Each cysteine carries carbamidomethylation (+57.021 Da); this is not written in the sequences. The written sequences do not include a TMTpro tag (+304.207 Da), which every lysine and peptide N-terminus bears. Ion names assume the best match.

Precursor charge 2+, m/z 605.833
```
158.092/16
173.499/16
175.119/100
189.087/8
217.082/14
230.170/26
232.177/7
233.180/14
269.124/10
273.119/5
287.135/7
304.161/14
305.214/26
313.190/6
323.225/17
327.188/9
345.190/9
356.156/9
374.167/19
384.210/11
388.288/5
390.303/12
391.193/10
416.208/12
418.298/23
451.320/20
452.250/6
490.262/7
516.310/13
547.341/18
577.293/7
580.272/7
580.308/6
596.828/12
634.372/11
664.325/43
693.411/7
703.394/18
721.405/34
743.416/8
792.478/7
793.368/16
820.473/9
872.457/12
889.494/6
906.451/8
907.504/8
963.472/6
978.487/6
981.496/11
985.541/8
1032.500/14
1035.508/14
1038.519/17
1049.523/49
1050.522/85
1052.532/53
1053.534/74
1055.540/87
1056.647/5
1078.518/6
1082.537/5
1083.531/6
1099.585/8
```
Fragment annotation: y(1) +R 175.119, y(2) +E 304.161, y(3) +S 391.193, y(4) +V 490.262, y(5) +S 577.293, y(6) +S 664.325, y(7) +E 793.368, b(1) +L 418.298, b(2) +E 547.341, b(3) +S 634.372, b(4) +S 721.405, b(5) +V 820.473, b(6) +S 907.504, y(1)-17 158.092, y(2)-17 287.135, y(3)-17 374.167, b(4)-18 703.394, b(6)-18 889.494, a(1) 390.303, a(4) 693.411, a(5) 792.478, precursor-18(2+) 596.828, whole tag 305.214
Best match: LESSVSER 99%
Modified residues: only the fixed ones | Formula: C44[13C]7H88N12[15N]2O19 | Theoretical neutral mass: 1209.6526 Da | Explained intensity: 38% | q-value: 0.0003 | Protein: Neurabin-1 (Ppp1r9a, O35867) | Organism: Rattus norvegicus | Precursor neutral mass: 1209.651 Da | Order not fixed by the main ion series: none

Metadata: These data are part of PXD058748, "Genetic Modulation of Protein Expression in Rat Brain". Species sampled: Rattus norvegicus. Sample details: material: whole brain. Protein digestion was performed with trypsin. Spectra were acquired by HCD fragmentation; the instrument was Orbitrap Fusion.